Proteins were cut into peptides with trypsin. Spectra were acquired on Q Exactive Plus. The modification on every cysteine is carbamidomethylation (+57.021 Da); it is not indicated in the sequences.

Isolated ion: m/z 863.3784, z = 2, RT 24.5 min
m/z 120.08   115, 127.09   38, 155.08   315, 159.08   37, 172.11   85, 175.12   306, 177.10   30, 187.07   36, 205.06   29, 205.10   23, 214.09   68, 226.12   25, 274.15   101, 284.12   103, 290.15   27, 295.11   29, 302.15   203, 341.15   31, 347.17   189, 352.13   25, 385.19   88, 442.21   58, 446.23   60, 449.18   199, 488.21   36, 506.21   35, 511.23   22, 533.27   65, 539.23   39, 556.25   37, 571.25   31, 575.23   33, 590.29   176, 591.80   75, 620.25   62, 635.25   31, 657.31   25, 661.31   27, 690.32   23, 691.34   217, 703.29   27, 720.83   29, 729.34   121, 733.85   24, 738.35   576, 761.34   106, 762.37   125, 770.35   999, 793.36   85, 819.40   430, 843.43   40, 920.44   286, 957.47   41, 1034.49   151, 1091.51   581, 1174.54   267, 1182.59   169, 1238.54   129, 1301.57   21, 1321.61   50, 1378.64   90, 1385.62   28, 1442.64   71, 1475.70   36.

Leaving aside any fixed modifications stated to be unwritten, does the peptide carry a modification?
Yes. Reportable: oxidation on M6.

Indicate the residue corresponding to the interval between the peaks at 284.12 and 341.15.
A residue mass of 57.02, that of glycine (G), matches the observed gap of 57.03.

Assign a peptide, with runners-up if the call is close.
GEPGFM[+15.9949]GNTGATGSVGDR
ID confidence: very strong

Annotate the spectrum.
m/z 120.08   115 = imm(F), 127.09   38 = internal PG-CO, 155.08   315 = internal PG, 159.08   37 = a2, 172.11   85 = ?, 175.12   306 = y1, 177.10   30 = internal GF-CO, 187.07   36 = b2, 205.06   29 = internal M[+15.9949]G, 205.10   23 = internal GF, 214.09   68 = ?, 226.12   25 = ?, 274.15   101 = ?, 284.12   103 = b3, 290.15   27 = y2, 295.11   29 = internal FM[+15.9949], 302.15   203 = internal PGF, 341.15   31 = b4, 347.17   189 = y3, 352.13   25 = internal GFM[+15.9949], 385.19   88 = ?, 442.21   58 = ?, 446.23   60 = y4, 449.18   199 = internal PGFM[+15.9949], 488.21   36 = b5, 506.21   35 = internal PGFM[+15.9949]G, 511.23   22 = ?, 533.27   65 = y5, 539.23   39 = ?, 556.25   37 = ?, 571.25   31 = b6-CH4SO, 575.23   33 = ?, 590.29   176 = y6, 591.80   75 = ?, 620.25   62 = internal PGFM[+15.9949]GN, 635.25   31 = b6, 657.31   25 = ?, 661.31   27 = ?, 690.32   23 = ?, 691.34   217 = y7, 703.29   27 = ?, 720.83   29 = ?, 729.34   121 = ?, 733.85   24 = ?, 738.35   576 = y16-CH4SO^2, 761.34   106 = y16-H2O^2, 762.37   125 = y8, 770.35   999 = y16^2, 793.36   85 = ?, 819.40   430 = y9, 843.43   40 = ?, 920.44   286 = y10, 957.47   41 = ?, 1034.49   151 = y11, 1091.51   581 = y12, 1174.54   267 = y13-CH4SO, 1182.59   169 = ?, 1238.54   129 = y13, 1301.57   21 = ?, 1321.61   50 = y14-CH4SO, 1378.64   90 = y15-CH4SO, 1385.62   28 = y14, 1442.64   71 = y15, 1475.70   36 = ?.

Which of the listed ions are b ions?
b2, b3, b4, b5 and b6.